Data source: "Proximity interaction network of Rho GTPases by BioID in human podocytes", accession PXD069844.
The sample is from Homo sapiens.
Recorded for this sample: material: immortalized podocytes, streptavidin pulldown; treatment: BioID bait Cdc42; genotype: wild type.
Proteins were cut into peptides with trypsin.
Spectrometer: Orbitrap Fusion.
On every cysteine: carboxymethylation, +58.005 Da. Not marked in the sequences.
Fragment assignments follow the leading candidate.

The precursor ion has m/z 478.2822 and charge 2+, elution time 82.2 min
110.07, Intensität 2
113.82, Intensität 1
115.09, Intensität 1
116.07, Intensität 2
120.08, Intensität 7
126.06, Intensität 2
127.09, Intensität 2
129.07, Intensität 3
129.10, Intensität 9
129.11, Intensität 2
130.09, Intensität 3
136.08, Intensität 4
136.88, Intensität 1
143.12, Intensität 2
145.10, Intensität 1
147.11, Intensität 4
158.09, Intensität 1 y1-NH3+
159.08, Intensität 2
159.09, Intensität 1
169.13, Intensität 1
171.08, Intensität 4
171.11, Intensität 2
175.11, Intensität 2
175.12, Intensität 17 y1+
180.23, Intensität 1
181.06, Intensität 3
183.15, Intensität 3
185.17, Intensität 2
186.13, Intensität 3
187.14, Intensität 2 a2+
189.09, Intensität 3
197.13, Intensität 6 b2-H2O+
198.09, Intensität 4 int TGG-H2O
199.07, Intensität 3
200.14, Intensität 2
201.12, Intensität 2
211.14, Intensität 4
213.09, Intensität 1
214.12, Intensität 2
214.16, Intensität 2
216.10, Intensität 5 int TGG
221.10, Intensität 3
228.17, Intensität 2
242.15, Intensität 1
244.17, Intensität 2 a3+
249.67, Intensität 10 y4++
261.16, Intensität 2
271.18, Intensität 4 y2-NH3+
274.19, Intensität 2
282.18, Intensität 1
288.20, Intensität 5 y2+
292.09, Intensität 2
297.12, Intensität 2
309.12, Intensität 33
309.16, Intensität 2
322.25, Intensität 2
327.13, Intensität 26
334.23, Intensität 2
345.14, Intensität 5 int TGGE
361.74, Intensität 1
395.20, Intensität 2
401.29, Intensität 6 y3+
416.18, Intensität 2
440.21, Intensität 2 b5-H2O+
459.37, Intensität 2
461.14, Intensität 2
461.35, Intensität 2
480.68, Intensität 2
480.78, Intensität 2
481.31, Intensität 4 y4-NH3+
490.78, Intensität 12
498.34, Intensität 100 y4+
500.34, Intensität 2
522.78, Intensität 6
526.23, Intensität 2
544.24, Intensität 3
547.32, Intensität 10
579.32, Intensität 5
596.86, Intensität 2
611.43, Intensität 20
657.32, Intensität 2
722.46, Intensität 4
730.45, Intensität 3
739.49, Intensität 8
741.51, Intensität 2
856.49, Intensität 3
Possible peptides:
1. LTGGEPLIR	0.40
2. VETQPLLR	0.20
Observed mass: 954.550 Da